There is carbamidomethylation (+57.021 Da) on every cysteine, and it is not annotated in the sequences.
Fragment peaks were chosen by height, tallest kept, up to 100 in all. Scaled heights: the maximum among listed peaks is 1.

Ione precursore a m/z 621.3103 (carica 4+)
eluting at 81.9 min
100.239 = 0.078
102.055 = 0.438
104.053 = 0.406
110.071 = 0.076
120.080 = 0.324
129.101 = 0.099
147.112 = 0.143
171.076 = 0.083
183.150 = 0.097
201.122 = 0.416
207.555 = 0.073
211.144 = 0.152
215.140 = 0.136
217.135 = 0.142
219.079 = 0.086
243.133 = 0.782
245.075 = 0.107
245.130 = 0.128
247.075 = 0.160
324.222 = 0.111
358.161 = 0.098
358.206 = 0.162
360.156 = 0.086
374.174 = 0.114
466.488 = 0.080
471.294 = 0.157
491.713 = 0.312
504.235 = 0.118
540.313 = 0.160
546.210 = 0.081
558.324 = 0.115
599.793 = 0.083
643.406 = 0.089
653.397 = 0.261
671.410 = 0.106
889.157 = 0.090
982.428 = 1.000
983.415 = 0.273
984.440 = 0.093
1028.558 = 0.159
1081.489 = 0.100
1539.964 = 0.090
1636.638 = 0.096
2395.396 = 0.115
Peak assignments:
  102.06 imm E
  104.05 imm M
  110.07 imm H
  120.08 imm F
  129.10 y(1)-H2O
  147.11 y(1)
  183.15 int. PI-CO
  201.12 int. IS
  211.14 int. PI
  215.14 int. LE-CO
  217.14 a(2)
  219.08 int. DM-CO
  243.13 int. LE
  245.08 int. ED
  245.13 b(2)
  247.08 int. DM
  358.16 int. LED
  358.21 b(3)
  360.16 int. DML
  374.17 int. MLE
  471.29 b(4)
  491.71 y(8)++
  504.24 y(4)
  540.31 b(5)-H2O
  558.32 b(5)
  653.40 b(6)-H2O
  671.41 b(6)
  982.43 y(8)
  1028.56 b(9)
  1081.49 y(9)
Proposed peptide: FPIISILEDMLEVPEDHNNEK [near certain, 99%]
Elemental formula: C110H172N26O37S
Theoretical neutral mass: 2481.2097 Da
Cleavages seen: 10 of 20
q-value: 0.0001
Protein: 17.6 kDa class II heat shock protein (HSP17.6, P29830)
Position in protein: 6-26
Order not fixed by the main ion series: F1-P2, L7-D9, M10-E12, P14-H17, N18-E20

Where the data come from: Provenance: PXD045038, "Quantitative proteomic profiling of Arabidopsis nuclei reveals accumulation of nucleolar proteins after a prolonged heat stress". Source organism: Arabidopsis thaliana. The sample: strain: Col-0; material: seedling nuclei; time: 15-day-old seedlings; medium: MS medium with 1% sucrose; extract: nuclear protein extract. Protease for the digest: trypsin. Analysis was carried out on Q Exactive Plus.